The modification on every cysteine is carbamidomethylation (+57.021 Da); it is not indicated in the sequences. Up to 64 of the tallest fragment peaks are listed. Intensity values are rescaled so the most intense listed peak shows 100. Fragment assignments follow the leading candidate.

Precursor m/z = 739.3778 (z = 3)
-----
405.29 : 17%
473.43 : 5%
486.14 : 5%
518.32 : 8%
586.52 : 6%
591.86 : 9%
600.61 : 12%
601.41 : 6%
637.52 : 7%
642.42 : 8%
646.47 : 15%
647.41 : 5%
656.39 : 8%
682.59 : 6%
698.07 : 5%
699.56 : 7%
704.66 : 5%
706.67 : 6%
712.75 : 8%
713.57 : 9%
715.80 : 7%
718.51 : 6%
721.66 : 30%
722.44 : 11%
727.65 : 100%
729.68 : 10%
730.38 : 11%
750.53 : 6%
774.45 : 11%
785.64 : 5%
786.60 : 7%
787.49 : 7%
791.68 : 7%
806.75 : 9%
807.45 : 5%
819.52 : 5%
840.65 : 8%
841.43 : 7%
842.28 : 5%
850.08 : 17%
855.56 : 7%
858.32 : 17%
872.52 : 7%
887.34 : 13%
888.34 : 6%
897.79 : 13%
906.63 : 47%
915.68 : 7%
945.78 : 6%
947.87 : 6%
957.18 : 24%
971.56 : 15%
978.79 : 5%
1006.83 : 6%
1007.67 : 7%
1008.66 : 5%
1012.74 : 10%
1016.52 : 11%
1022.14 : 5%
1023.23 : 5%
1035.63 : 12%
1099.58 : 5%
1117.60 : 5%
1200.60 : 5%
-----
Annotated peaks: 405.29 is y(3), 518.32 is y(4), 591.86 is b(12)-H2O²⁺, 646.47 is y(5), 647.41 is y(5)+i, 656.39 is b(13)-H2O²⁺, 721.66 is b(14)²⁺, 774.45 is y(6), 787.49 is b(8), 850.08 is b(16)²⁺, 858.32 is b(9), 887.34 is y(7), 888.34 is y(7)+i, 906.63 is b(17)²⁺, 957.18 is b(18)²⁺, 971.56 is b(10), 1012.74 is b(19)-H2O²⁺, 1016.52 is y(8), 1035.63 is y(19)-H2O²⁺, 1117.60 is y(9), 1200.60 is b(12)
Top hit: QSGSEQVAALQTELQQLTER
Conf.: very strong, 99%
Mods: none; Precursor error: +1.6 ppm; Share of listed intensity explained: 43%; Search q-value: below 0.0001; Precursor neutral mass: 2215.112 Da; Stretches of unproven order: Q1-A8, E19-R20

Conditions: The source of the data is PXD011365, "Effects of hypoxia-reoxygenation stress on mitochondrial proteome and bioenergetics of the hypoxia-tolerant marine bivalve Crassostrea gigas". Species of origin: Magallana gigas. Sample conditions: material: gill mitochondria; extract: phosphoprotein-enriched mitochondrial proteins. The proteins had been digested by trypsin. Fragment tolerance: 0.5 m/z.